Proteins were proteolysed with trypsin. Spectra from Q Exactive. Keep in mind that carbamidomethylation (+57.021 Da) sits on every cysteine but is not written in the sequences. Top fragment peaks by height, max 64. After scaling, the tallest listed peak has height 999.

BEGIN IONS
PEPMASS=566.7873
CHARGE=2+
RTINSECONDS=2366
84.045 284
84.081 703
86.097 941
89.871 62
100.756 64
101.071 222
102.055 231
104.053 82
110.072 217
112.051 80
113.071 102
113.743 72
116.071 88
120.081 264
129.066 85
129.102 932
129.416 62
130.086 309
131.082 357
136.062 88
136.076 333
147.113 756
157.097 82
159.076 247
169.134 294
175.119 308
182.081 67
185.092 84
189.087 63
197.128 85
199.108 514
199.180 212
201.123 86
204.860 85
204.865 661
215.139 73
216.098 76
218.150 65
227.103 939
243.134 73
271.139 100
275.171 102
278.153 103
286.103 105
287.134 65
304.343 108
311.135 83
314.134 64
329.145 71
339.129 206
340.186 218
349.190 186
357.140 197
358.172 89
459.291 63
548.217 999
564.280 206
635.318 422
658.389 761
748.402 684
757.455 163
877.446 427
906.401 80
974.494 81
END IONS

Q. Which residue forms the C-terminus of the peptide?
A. K (lysine).

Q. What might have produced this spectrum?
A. ASPELASQAMK
Est. probability: 99%

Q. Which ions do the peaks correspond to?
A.
  84.045 imm(E-H2O)
  84.081 imm(K-NH3)
  86.097 imm(L/I)
  101.071 imm(Q)
  102.055 imm(E)
  104.053 imm(M)
  129.102 y1-H2O
  130.086 y1-NH3
  131.082 a2
  147.113 y1
  159.076 b2
  278.153 y2
  287.134 ASQ internal
  314.134 SPE internal
  340.186 PEL internal
  349.190 y3
  358.172 ASQA internal
  564.280 y5
  635.318 y6
  748.402 y7
  877.446 y8
  974.494 y9

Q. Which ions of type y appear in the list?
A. y1, y2, y3, y5, y6, y7, y8 and y9.